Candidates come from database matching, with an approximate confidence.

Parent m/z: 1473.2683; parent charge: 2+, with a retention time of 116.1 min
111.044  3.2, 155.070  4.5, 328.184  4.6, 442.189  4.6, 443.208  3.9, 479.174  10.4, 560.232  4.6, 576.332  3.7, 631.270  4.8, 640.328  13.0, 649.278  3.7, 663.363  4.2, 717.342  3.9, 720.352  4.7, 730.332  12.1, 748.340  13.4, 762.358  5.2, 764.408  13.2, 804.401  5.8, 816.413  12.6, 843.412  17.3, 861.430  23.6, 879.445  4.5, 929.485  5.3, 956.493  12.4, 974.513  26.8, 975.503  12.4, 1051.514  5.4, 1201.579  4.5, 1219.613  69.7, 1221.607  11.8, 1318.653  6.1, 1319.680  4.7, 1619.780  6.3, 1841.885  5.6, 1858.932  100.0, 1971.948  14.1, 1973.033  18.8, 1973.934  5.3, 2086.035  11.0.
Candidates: {"GLTFDDVLLLPAASDVVPATADTSSQLTK": "90%"}
PTMs: none; Theoretical neutral mass: 2944.5281 Da; Precursor error: -2.1 ppm; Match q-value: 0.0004; Termini: one end was not made by the enzyme; Order not fixed by the main ion series: G1-D6, P11-A13, S14-V16, P18-A19, T20-A21, S25-K29
Peaks accounted for: 576.332 -> y5 | 663.363 -> y6 | 764.408 -> y7 | 879.445 -> y8 | 1051.514 -> y10 | 1219.613 -> y12 | 1318.653 -> y13 | 1619.780 -> y16 | 1858.932 -> y19 | 649.278 -> b6 | 748.340 -> b7 | 861.430 -> b8 | 974.513 -> b9 | 1201.579 -> y12-H2O | 1841.885 -> y19-NH3 | 631.270 -> b6-H2O | 730.332 -> b7-H2O | 843.412 -> b8-H2O | 956.493 -> b9-H2O | 720.352 -> a7 | 328.184 -> DVL internal | 442.189 -> PAASD internal | 443.208 -> DDVL internal | 479.174 -> TFDD internal

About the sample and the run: The sample: organism: Mycobacterium smegmatis; material: cell lysate immunoprecipitate; treatment: anti-FLAG pull-down; time: 12 h growth. The peptides come from proteins digested with trypsin. Instrument used: orbitrap. Fragmentation used: HCD.